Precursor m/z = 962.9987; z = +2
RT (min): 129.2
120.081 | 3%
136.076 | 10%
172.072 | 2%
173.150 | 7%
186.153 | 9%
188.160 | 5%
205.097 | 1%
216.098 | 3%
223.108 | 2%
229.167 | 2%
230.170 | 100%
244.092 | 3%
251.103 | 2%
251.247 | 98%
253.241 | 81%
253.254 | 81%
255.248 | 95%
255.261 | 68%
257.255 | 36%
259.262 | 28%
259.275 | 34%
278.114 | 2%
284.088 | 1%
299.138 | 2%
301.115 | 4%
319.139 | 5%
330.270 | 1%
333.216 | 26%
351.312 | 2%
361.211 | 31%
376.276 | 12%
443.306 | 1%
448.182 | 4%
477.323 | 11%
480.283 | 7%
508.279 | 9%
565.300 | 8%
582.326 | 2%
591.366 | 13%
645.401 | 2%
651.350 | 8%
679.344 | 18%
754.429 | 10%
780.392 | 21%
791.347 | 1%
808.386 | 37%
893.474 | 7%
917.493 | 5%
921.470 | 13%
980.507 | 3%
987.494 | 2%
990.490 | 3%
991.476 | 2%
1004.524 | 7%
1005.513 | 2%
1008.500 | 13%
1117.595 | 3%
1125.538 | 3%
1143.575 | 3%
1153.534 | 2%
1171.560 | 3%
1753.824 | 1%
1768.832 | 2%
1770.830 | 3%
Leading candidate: (tmt)-MFGNEISYYNTK(tmt), 99%
Modifications: a TMT 6/10/11-plex tag on the N-terminus and a TMT 6/10/11-plex tag on K12 | Formula: C82[13C]8H135N17[15N]2O25S | Mass error: +1.2 ppm | Cleavages seen: 11 of 11 | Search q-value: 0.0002 | Protein: Vitellogenin domain-containing protein (MGAL_10B068583, A0A8B6DJL7) | Residues: 618-629 | Taxon: Mytilus galloprovincialis
Assigned peaks: Imm-F = 120.081, Imm-Y = 136.076, cleaved tag = 230.170, internal-GNE = 301.115, internal-FGN = 319.139, a1 = 333.216, b1 = 361.211, y1 = 376.276, internal-FGNE = 448.182, y2 = 477.323, a2 = 480.283, b2 = 508.279, b3 = 565.300, y3 = 591.366, a4 = 651.350, b4 = 679.344, y4 = 754.429, a5 = 780.392, b5 = 808.386, a6 = 893.474, y5 = 917.493, b6 = 921.470, a7 = 980.507, y6-NH3 = 987.494, b7-H2O = 990.490, b7-NH3 = 991.476, y6 = 1004.524, b7 = 1008.500, a8 = 1143.575, b8 = 1171.560

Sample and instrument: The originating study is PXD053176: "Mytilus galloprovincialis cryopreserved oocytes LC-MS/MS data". Species of origin: Mytilus galloprovincialis. The sample: material: oocytes; multiplexed conditions: seawater control, DMSO 1.5 M, ethylene glycol 1.5 M, each cryoprotectant with flash freezing or monitored slow freezing; fraction: 6. Proteins were digested with trypsin. Spectrometer: LTQ Orbitrap Elite.